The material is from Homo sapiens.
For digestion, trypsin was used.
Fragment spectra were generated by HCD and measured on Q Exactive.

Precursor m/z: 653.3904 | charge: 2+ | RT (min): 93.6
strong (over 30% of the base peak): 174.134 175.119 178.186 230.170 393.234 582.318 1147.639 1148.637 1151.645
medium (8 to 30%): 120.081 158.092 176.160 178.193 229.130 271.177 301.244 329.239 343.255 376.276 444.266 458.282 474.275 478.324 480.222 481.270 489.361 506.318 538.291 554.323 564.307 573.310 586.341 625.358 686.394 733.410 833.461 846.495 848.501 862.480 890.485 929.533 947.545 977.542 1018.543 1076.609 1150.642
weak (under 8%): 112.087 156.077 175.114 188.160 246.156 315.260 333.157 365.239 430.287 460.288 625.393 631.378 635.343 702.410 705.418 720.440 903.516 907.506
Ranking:
* (tmt)-VEQFLTIAR, probability 99%
Calculated monoisotopic mass: 1304.7655 Da | Precursor error: +0.6 ppm | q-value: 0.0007 | Neutral mass: 1304.766 Da
Explained peaks: {"cleaved tag": 230.170, "y1": 175.119, "b4": 733.410, "b3": 586.341, "F immonium": 120.081, "a1": 301.244, "y8": 977.542, "b5": 846.495, "b6": 947.545, "b2": 458.282, "b1": 329.239, "b6-H2O": 929.533, "y1-NH3": 158.092, "y2-NH3": 229.130, "y7": 848.501, "a4": 705.418, "y6": 720.440, "a2": 430.287, "y4": 460.288, "y2": 246.156, "R-NH3 immonium": 112.087}